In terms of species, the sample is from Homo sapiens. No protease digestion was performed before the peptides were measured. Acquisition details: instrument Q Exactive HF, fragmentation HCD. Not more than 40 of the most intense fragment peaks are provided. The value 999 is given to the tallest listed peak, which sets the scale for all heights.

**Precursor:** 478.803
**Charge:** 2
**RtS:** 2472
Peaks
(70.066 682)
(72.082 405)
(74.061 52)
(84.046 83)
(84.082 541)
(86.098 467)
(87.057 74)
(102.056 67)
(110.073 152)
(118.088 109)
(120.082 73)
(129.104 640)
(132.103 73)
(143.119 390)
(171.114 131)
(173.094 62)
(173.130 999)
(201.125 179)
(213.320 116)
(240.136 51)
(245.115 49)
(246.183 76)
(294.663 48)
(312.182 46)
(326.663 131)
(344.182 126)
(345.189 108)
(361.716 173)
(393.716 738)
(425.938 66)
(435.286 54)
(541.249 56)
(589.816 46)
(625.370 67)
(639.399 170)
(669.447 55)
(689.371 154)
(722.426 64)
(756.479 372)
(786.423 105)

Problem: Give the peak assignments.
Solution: 173.13 is a2, 70.07 is imm. P, 84.08 is imm. K-NH3, 86.10 is imm. L/I, 72.08 is imm. V, 756.48 is y7, 201.13 is b2, 118.09 is y1, 246.18 is y2, 669.45 is y6, 435.29 is y8++

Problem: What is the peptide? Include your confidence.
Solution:
  SLSGRPLKV	99%